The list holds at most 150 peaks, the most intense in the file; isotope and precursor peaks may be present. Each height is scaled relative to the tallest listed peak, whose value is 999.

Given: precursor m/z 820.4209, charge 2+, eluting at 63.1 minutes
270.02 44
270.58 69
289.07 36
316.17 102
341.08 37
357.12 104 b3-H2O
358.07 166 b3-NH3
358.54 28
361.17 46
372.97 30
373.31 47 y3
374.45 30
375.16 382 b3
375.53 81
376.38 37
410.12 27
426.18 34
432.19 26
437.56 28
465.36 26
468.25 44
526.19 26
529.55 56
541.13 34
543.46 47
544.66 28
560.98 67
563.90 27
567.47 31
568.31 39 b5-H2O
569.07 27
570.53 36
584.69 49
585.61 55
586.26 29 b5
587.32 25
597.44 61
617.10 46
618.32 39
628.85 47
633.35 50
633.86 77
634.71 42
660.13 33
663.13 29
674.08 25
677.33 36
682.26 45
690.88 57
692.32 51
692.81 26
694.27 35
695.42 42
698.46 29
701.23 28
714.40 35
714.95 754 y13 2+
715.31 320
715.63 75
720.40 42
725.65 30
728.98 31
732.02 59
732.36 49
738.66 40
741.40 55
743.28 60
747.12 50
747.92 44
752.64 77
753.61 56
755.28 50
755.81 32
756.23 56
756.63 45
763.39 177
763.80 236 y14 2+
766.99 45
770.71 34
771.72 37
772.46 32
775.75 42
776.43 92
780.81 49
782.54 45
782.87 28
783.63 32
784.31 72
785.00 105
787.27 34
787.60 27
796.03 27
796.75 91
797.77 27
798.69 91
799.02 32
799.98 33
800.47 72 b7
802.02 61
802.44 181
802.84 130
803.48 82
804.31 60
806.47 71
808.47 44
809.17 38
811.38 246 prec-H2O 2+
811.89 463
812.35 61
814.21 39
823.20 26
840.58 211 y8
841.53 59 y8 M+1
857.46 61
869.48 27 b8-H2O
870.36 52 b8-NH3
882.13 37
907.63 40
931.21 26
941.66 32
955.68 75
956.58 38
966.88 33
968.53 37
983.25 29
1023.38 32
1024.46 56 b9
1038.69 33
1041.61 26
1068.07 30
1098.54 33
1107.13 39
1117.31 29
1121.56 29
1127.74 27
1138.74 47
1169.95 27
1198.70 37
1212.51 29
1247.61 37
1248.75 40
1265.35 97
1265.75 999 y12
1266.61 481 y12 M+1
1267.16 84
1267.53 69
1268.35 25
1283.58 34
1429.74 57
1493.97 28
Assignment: NPYPNVDSHSGVLLK - 0.99
PTMs: none
Chemical formula: C73H114N20O23
Error: -5.7 ppm
Bond coverage: 7 of 14
Protein match: Citrate synthase (AB1Y20_017497, A0AB34JKF2)
Organism: Prymnesium parvum
Observed mass: 1638.827 Da
Order not fixed by the main ion series: P4-N5, V6-D7, S8-H9, S10-V12, L13-K15

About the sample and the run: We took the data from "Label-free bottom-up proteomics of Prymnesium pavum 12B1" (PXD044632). Organism(s): Prymnesium parvum. The protein sample was treated with trypsin for digestion. Peptides were fragmented with CID and the spectra were recorded on Orbitrap Fusion. Fragment tolerance: 0.5 m/z.